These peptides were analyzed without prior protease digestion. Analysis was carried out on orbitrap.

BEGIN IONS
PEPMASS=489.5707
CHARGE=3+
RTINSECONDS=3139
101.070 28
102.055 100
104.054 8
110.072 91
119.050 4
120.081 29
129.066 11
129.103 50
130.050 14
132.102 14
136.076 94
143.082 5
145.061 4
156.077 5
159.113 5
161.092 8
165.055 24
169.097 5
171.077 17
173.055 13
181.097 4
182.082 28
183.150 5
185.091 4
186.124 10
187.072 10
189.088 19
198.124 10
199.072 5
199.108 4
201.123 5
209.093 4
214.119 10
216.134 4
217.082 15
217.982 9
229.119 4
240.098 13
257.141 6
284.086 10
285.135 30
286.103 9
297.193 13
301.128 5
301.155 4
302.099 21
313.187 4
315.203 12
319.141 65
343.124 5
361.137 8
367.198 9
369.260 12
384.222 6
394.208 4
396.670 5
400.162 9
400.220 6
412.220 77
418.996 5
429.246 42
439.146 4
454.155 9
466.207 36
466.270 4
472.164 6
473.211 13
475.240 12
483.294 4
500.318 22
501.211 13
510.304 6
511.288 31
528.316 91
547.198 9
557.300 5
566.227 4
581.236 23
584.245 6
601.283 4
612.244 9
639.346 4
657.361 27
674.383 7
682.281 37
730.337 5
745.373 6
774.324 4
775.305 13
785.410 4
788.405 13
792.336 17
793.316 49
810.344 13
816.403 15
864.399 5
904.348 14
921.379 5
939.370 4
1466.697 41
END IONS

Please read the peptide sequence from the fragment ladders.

A precursor at m/z 489.5707 with charge 3+ means a neutral mass of 1465.690 Da.

y series, C-terminal residue first, counted from water plus a proton (19.018):
y1 182.082: +163.064 = Y
y2 319.141: +137.059 = H
y3 466.207: +147.066 = F
y4 581.236: +115.029 = D
y5 682.281: +101.045 = T
y6 810.344: +128.063 = Q
From the last y ion to the intact peptide (MH+): 656.35 = residues not identified by this step

The b series goes from the N-terminus, and its starting value is a proton (1.007):
b2 216.134: +215.127 = perhaps K + S (order unknown)
b3 315.203: +99.069 = V
b4 429.246: +114.043 = N
b5 528.316: +99.070 = V
b6 657.361: +129.045 = E
b7 785.410: +128.049 = Q

Together the steps give [215.127 Da]VNVEQTDFHY, with each open stretch written as its mass.

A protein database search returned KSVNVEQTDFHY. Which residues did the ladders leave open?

215.127: KS, 215.127 by calculation
The peptide's calculated mass is 1465.684 Da.

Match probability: 0.99
Peak annotations:
* 102.055 = Imm-E
* 136.076 = Imm-Y
* 110.072 = Imm-H
* 528.316 = b5
* 412.220 = b4-NH3
* 319.141 = y2
* 793.316 = y6-NH3
* 429.246 = b4
* 1466.697 = precursor
* 682.281 = y5
* 466.207 = y3
* 511.288 = b5-NH3
* 285.135 = internal-FH
* 120.081 = Imm-F
* 101.070 = Imm-Q
* 182.082 = y1
* 657.361 = b6
* 581.236 = y4
* 500.318 = a5
* 189.088 = internal-TD-CO
* 792.336 = y6-H2O
* 217.082 = internal-TD
* 501.211 = internal-TDFH
* 810.344 = y6
* 297.193 = b3-H2O
* 315.203 = b3
* 214.119 = internal-VN
* 198.124 = b2-H2O
* 186.124 = internal-VN-CO
* 400.162 = internal-DFH
* 400.220 = internal-SVNV
* 257.141 = internal-FH-CO
* 510.304 = b5-H2O
* 921.379 = y7-H2O
* 301.128 = y2-H2O
* 396.670 = y6-H2O²⁺
* 199.072 = internal-TD-H2O
* 201.123 = internal-VE-CO
* 229.119 = internal-VE
* 639.346 = b6-H2O
* 216.134 = b2
* 313.187 = internal-VNV
* 785.410 = b7
* 199.108 = b2-NH3